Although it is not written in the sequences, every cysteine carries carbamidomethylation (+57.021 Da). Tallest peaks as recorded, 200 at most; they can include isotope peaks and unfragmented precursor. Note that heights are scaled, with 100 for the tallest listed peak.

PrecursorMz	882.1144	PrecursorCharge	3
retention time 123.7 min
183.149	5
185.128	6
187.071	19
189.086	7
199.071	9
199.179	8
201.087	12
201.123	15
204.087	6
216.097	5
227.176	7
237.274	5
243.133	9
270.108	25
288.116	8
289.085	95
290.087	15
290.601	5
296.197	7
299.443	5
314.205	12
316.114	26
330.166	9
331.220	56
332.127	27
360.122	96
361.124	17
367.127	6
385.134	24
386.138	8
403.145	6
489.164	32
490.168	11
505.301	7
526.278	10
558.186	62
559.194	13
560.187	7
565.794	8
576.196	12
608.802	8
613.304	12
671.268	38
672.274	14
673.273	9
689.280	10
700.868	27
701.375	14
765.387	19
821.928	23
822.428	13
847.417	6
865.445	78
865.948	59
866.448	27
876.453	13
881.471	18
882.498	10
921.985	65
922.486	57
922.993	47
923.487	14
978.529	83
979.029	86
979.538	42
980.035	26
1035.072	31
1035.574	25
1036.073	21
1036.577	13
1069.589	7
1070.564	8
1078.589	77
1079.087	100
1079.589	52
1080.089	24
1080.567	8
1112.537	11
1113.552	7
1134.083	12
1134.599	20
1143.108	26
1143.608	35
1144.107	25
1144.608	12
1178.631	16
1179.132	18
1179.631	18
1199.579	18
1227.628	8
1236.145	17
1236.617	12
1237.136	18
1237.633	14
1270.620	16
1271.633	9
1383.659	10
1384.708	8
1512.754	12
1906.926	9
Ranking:
  [Acetyl]-MDAESLLLSLELASGSGQGLSPDRR (prob. 99%)
PTMs: acetylation on the N-terminus
Molecular formula: C110H186N32O41S
Monoisotopic mass: 2643.3174 Da
Precursor mass error: +1.5 ppm
Share of listed intensity explained: 87%
Bond coverage: 13 of 24
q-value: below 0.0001
Measured neutral mass: 2643.321 Da
Interpreted peaks:
185.128  internal-LA
187.071  internal-DA
199.179  internal-LL-CO
201.087  internal-AE
201.123  internal-SL
216.097  internal-ASG
227.176  internal-LL
243.133  internal-LE
289.085  b2+
290.087  b2+ iso1
296.197  internal-SLL-H2O
314.205  internal-SLL
316.114  internal-DAE
330.166  internal-ESL
331.220  y2+
332.127  a3+
360.122  b3+
361.124  b3+ iso1
403.145  internal-DAES
489.164  b4+
490.168  b4+ iso1
526.278  y4-NH3+
558.186  b5-H2O+
559.194  b5-H2O+ iso1
576.196  b5+
608.802  y12++
613.304  y5-NH3+
671.268  b6-H2O+
672.274  b6-H2O+ iso1
673.273  b6-H2O+ iso2
689.280  b6+
700.868  y14++
701.375  y14++ iso1
765.387  y15++
821.928  y16++
822.428  y16++ iso1
865.445  y17++
865.948  y17++ iso1
866.448  y17++ iso2
921.985  y18++
922.486  y18++ iso1
922.993  y18++ iso2
923.487  y18++ iso3
978.529  y19++
979.029  y19++ iso1
979.538  y19++ iso2
980.035  y19++ iso3
1035.072  y20++
1035.574  y20++ iso1
1036.073  y20++ iso2
1036.577  y20++ iso3
1069.589  y21-H2O++
1078.589  y21++
1079.087  y21++ iso1
1079.589  y21++ iso2
1080.089  y21++ iso3
1112.537  y11-NH3+
1134.599  y22-NH3++
1143.108  y22++
1143.608  y22++ iso1
1144.107  y22++ iso2
1144.608  y22++ iso3
1178.631  y23++
1179.132  y23++ iso1
1179.631  y23++ iso2
1199.579  y12-NH3+
1227.628  y24-NH3++
1236.145  y24++
1270.620  y13-NH3+
1271.633  y13-NH3+ iso1

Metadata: Taxon: Ovis aries. Conditions of this sample: strain: hair sheep. Digestion: trypsin. Data were collected on Q Exactive Plus.